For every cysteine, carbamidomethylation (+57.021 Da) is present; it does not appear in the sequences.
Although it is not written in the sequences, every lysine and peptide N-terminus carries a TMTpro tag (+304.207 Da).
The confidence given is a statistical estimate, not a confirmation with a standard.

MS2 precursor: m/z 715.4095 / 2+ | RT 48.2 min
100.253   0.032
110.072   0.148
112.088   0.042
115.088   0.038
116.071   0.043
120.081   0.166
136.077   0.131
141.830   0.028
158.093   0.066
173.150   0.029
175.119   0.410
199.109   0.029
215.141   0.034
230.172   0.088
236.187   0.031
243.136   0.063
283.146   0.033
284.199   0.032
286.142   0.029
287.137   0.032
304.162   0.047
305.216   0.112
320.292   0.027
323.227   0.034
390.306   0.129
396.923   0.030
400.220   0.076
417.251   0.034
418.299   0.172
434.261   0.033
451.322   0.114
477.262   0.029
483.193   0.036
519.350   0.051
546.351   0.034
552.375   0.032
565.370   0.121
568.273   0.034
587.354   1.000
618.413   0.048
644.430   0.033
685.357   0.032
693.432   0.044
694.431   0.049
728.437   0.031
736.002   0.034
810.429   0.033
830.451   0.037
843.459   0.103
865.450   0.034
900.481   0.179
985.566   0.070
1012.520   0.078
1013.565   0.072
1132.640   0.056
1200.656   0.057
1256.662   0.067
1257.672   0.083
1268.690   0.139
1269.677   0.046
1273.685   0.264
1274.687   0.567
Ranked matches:
1. IFYDGILER | near certain, 99%
Formula: C61[13C]7H105N13[15N]2O18
Calculated mass: 1428.7938 Da
Precursor error: +7.5 ppm
Intensity explained: 57%
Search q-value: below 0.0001
Protein: N-acetylaspartate synthetase (Nat8l, Q3UGX3)
Taxon: Mus musculus
Order not shown by the fragments: none
Ion assignments:
- 112.088: imm. R-NH3
- 120.081: imm. F
- 136.077: imm. Y
- 158.093: y1-NH3
- 175.119: y1
- 215.141: int. LE-CO
- 243.136: int. LE
- 284.199: int. GIL
- 286.142: int. DGI
- 287.137: y2-NH3
- 304.162: y2
- 305.216: tag ion
- 390.306: a1
- 400.220: y3-NH3
- 417.251: y3
- 418.299: b1
- 483.193: int. FYDG
- 565.370: b2
- 587.354: y5
- 685.357: y6-NH3
- 728.437: b3
- 843.459: b4
- 865.450: y7
- 900.481: b5
- 985.566: a6
- 1012.520: y8
- 1013.565: b6

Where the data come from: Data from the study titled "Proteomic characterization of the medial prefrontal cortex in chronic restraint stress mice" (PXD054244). The sample analysed here came from Mus musculus. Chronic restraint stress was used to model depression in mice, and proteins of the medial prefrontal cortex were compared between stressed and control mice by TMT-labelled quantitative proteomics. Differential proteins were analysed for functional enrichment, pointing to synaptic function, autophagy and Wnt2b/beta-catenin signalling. Experimental condition: material: medial prefrontal cortex. Protein digestion was performed with trypsin. Instrument | Orbitrap Fusion Lumos.